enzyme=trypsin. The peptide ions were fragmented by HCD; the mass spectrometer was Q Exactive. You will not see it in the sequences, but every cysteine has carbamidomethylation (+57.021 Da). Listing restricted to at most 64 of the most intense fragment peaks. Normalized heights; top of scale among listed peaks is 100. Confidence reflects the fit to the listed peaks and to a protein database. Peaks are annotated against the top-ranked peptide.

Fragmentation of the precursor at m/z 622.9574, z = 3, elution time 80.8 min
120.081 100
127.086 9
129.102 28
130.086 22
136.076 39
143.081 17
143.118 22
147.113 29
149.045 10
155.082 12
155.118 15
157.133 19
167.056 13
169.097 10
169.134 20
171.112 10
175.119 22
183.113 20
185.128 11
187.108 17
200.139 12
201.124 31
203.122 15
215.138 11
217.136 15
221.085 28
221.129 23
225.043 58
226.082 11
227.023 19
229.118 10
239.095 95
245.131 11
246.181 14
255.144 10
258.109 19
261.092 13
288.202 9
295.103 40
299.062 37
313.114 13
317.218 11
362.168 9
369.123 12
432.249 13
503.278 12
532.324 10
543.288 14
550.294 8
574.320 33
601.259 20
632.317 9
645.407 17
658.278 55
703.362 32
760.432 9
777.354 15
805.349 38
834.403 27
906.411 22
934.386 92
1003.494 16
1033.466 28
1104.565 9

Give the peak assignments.
y1 (147.113); y2 (246.181); y3 (317.218); y4 (432.249); y5 (503.278); y6 (574.320); y7 (703.362); y8 (834.403); b5 (601.259); b6 (658.278); b7 (805.349); b8 (934.386); b9 (1033.466); y1-H2O (129.102); y1-NH3 (130.086); a7 (777.354); internal AAD (258.109); immonium F (120.081)

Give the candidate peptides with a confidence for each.
RAEEN(+0.98)GFEVMEAADAVK
Est. probability: 95%

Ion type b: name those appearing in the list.
b5, b6, b7, b8 and b9.

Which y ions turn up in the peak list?
y1, y2, y3, y4, y5, y6, y7 and y8.